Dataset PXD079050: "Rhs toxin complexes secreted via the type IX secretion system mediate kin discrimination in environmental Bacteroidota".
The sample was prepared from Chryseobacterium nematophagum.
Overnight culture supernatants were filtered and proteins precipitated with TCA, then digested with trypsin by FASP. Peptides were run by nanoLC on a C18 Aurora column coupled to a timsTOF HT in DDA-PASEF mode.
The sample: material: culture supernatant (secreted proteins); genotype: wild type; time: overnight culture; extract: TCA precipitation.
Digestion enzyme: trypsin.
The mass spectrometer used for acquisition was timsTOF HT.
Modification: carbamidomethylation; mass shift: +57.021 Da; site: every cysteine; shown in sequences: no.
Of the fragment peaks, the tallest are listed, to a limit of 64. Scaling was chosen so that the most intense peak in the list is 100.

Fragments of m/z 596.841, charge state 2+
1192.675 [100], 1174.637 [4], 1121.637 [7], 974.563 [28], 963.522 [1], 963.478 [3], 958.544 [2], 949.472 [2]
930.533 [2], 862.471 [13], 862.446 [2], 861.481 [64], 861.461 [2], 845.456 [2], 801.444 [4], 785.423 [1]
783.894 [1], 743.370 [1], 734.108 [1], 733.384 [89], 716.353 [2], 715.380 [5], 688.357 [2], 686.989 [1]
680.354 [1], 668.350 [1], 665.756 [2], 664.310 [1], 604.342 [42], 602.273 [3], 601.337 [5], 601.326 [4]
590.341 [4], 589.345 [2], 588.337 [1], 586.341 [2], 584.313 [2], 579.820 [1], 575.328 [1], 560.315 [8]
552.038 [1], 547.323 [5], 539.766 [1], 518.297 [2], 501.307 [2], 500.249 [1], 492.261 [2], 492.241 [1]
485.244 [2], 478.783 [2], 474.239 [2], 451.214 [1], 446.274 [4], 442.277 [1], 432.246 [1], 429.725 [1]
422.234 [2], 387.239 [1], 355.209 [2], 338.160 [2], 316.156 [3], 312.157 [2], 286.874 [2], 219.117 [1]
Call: AFIKEGTITGR - near certain
Modifications: none
Calculated monoisotopic mass: 1191.6612 Da
Backbone bonds with an ion: 7 of 10
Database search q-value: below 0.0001
Protein: Cytochrome C (D1632_16880, A0A3M7L5I2)
Taxon: Chryseobacterium nematophagum
Neutral mass: 1191.667 Da
Residues whose order the peaks leave open: I8-R11
What each peak is: {"b(2)": 219.117, "y(3)-NH3": 316.156, "b(8)-NH3++": 422.234, "b(4)-H2O": 442.277, "y(4)": 446.274, "y(9)-H2O++": 478.783, "FIKE internal": 518.297, "y(5)": 547.323, "y(6)-H2O": 586.341, "b(5)": 589.345, "y(6)": 604.342, "y(7)-H2O": 715.380, "y(7)-NH3": 716.353, "y(7)": 733.384, "y(8)": 861.481, "y(9)": 974.563, "y(10)": 1121.637, "p": 1192.675}